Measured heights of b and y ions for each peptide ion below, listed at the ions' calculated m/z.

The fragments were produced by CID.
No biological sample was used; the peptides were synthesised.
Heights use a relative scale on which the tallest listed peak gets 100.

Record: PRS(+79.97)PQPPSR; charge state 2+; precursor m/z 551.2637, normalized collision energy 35
254.161: 4 (b(2))
323.639: 6 (b(5)(2+))
359.204: 1 (y(3))
421.160: 4 (b(3))
456.257: 14 (y(4))
502.737: 100 (y(8)(2+))
518.212: 12 (b(4))
646.271: 9 (b(5))
681.368: 11 (y(6))
848.366: 1 (y(7))

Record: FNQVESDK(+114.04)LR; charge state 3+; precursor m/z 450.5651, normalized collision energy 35
175.119: 16 (y(1))
262.119: 34 (b(2))
265.674: 15 (y(3)(2+))
288.203: 40 (y(2))
323.188: 14 (y(4)(2+))
366.704: 100 (y(5)(2+))
390.177: 23 (b(3))
431.225: 23 (y(6)(2+))
480.759: 35 (y(7)(2+))
489.246: 26 (b(4))
530.341: 17 (y(3))
531.746: 11 (b(8)(2+))
544.788: 66 (y(8)(2+))
588.288: 4 (b(9)(2+))
601.810: 81 (y(9)(2+))
618.288: 58 (b(5))
645.368: 8 (y(4))
705.320: 2 (b(6))
732.400: 28 (y(5))
820.347: 3 (b(7))
861.442: 6 (y(6))
960.511: 3 (y(7))

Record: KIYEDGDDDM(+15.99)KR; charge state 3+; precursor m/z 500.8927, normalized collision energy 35
175.119: 19 (y(1))
225.628: 19 (y(3)(2+))
242.186: 5 (b(2))
267.650: 2 (b(4)(2+))
283.142: 12 (y(4)(2+))
303.214: 8 (y(2))
325.163: 2 (b(5)(2+))
340.655: 27 (y(5)(2+))
353.674: 6 (b(6)(2+))
398.169: 6 (y(6)(2+))
411.187: 9 (b(7)(2+))
426.679: 47 (y(7)(2+))
450.249: 8 (y(3))
468.701: 55 (b(8)(2+))
484.193: 81 (y(8)(2+))
526.214: 1 (b(9)(2+))
534.292: 8 (b(4))
548.714: 10 (y(9)(2+))
565.276: 25 (y(4))
599.732: 9 (b(10)(2+))
630.246: 95 (y(10)(2+))
649.319: 75 (b(5))
663.780: 22 (b(11)(2+))
680.303: 4 (y(5))
686.788: 100 (y(11)(2+))
821.368: 9 (b(7))
852.352: 3 (y(7))
936.395: 6 (b(8))
967.379: 4 (y(8))
1051.422: 2 (b(9))
1096.421: 1 (y(9))

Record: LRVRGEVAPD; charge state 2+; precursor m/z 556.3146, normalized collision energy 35
231.098: 78 (y(2))
270.192: 9 (b(2))
291.695: 5 (b(5)(2+))
302.135: 13 (y(3))
356.217: 74 (b(6)(2+))
369.261: 5 (b(3))
372.188: 3 (y(7)(2+))
401.203: 3 (y(4))
405.751: 41 (b(7)(2+))
421.722: 5 (y(8)(2+))
441.269: 100 (b(8)(2+))
489.796: 88 (b(9)(2+))
499.773: 59 (y(9)(2+))
525.362: 39 (b(4))
530.246: 14 (y(5))
582.383: 4 (b(5))
587.267: 1 (y(6))
711.426: 9 (b(6))
743.368: 9 (y(7))
810.494: 5 (b(7))
842.437: 24 (y(8))
881.532: 20 (b(8))
978.584: 1 (b(9))

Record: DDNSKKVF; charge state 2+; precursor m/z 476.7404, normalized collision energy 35
166.086: 50 (y(1))
231.061: 11 (b(2))
261.176: 1 (y(4)(2+))
265.155: 18 (y(2))
304.692: 7 (y(5)(2+))
344.667: 7 (b(6)(2+))
345.104: 4 (b(3))
361.713: 93 (y(6)(2+))
393.250: 17 (y(3))
394.201: 73 (b(7)(2+))
419.227: 100 (y(7)(2+))
432.136: 16 (b(4))
521.345: 8 (y(4))
560.231: 4 (b(5))
608.377: 20 (y(5))
688.326: 26 (b(6))
722.420: 10 (y(6))
787.394: 50 (b(7))

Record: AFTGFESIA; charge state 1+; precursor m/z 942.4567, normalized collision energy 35
524.250: 4 (b(5))
653.293: 15 (b(6))
724.351: 13 (y(7))
740.325: 18 (b(7))
853.409: 100 (b(8))
871.420: 4 (y(8))

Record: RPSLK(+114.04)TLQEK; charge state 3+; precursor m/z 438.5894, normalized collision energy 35
147.113: 5 (y(1))
254.161: 77 (b(2))
259.153: 2 (y(4)(2+))
276.155: 13 (y(2))
309.676: 5 (y(5)(2+))
341.193: 8 (b(3))
348.711: 91 (b(5)(2+))
399.235: 28 (b(6)(2+))
404.214: 25 (y(3))
430.745: 22 (y(6)(2+))
454.277: 43 (b(4))
455.777: 24 (b(7)(2+))
487.287: 7 (y(7)(2+))
517.298: 37 (y(4))
519.806: 23 (b(8)(2+))
530.803: 58 (y(8)(2+))
579.330: 2 (y(9)(2+))
584.328: 17 (b(9)(2+))
618.346: 100 (y(5))
696.415: 7 (b(5))
797.463: 1 (b(6))
860.484: 4 (y(6))

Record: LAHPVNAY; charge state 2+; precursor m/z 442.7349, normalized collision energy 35
182.081: 51 (y(1))
185.128: 1 (b(2))
253.118: 17 (y(2))
322.187: 9 (b(3))
350.674: 1 (y(6)(2+))
352.198: 25 (b(7)(2+))
367.161: 4 (y(3))
518.309: 9 (b(5))
563.282: 7 (y(5))
632.352: 23 (b(6))
700.341: 1 (y(6))
703.389: 100 (b(7))
771.378: 2 (y(7))

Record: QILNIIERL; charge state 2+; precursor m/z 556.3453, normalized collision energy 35
242.150: 16 (b(2))
288.203: 23 (y(2))
355.234: 11 (b(3))
379.232: 4 (y(6)(2+))
417.246: 43 (y(3))
435.774: 15 (y(7)(2+))
469.277: 4 (b(4))
490.798: 68 (b(8)(2+))
492.316: 2 (y(8)(2+))
530.330: 100 (y(4))
582.361: 9 (b(5))
643.414: 27 (y(5))
695.445: 5 (b(6))
757.457: 47 (y(6))
824.488: 5 (b(7))
870.541: 41 (y(7))
980.589: 2 (b(8))

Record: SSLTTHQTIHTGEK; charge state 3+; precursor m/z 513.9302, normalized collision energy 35
175.071: 4 (b(2))
286.145: 2 (y(5)(2+))
288.155: 2 (b(3))
333.177: 2 (y(3))
342.687: 2 (y(6)(2+))
389.203: 3 (b(4))
393.211: 1 (y(7)(2+))
428.712: 2 (b(8)(2+))
434.225: 6 (y(4))
457.241: 3 (y(8)(2+))
485.254: 14 (b(9)(2+))
490.251: 3 (b(5))
525.770: 11 (y(9)(2+))
553.783: 1 (b(10)(2+))
571.283: 9 (y(5))
576.294: 23 (y(10)(2+))
604.307: 2 (b(11)(2+))
627.310: 100 (b(6))
632.818: 2 (b(12)(2+))
683.360: 57 (y(12)(2+))
684.367: 8 (y(6))
697.339: 13 (b(13)(2+))
726.876: 6 (y(13)(2+))
785.415: 3 (y(7))
856.416: 2 (b(8))
913.474: 1 (y(8))

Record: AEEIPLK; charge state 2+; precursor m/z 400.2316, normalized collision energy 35
147.113: 2 (y(1))
201.087: 45 (b(2))
260.197: 1 (y(2))
330.130: 9 (b(3))
357.250: 24 (y(3))
364.713: 6 (y(6)(2+))
443.214: 9 (b(4))
470.334: 13 (y(4))
540.266: 2 (b(5))
599.376: 100 (y(5))
653.350: 3 (b(6))
728.419: 3 (y(6))

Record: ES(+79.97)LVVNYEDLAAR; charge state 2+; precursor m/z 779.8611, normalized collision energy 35
246.156: 7 (y(2))
317.193: 11 (y(3))
410.132: 2 (b(3))
430.277: 9 (y(4))
509.201: 10 (b(4))
525.764: 6 (y(9)(2+))
545.304: 16 (y(5))
575.299: 4 (y(10)(2+))
608.269: 7 (b(5))
631.841: 3 (y(11)(2+))
674.347: 35 (y(6))
715.340: 5 (y(12)(2+))
722.312: 41 (b(6))
837.410: 37 (y(7))
885.375: 1 (b(7))
951.453: 100 (y(8))
1014.418: 3 (b(8))
1050.521: 76 (y(9))
1129.445: 2 (b(9))
1149.590: 7 (y(10))
1242.529: 2 (b(10))
1262.674: 2 (y(11))

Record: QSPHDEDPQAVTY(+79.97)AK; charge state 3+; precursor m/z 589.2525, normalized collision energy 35
216.098: 4 (b(2))
218.150: 1 (y(2))
231.093: 2 (y(3)(2+))
313.151: 2 (b(3))
331.151: 4 (y(5)(2+))
347.643: 1 (b(6)(2+))
366.670: 1 (y(6)(2+))
405.157: 2 (b(7)(2+))
430.699: 4 (y(7)(2+))
450.210: 2 (b(4))
453.683: 6 (b(8)(2+))
461.180: 19 (y(3))
479.226: 38 (y(8)(2+))
517.712: 14 (b(9)(2+))
536.739: 14 (y(9)(2+))
553.231: 100 (b(10)(2+))
562.227: 33 (y(4))
565.237: 9 (b(5))
601.260: 2 (y(10)(2+))
602.765: 4 (b(11)(2+))
653.289: 3 (b(12)(2+))
658.774: 1 (y(11)(2+))
661.296: 18 (y(5))
694.279: 1 (b(6))
727.303: 1 (y(12)(2+))
732.333: 15 (y(6))
774.804: 2 (b(13)(2+))
775.830: 4 (y(13)(2+))
809.306: 8 (b(7))
810.322: 3 (b(14)(2+))
819.346: 3 (y(14)(2+))
860.391: 1 (y(7))
906.359: 1 (b(8))
957.444: 4 (y(8))
1105.454: 2 (b(10))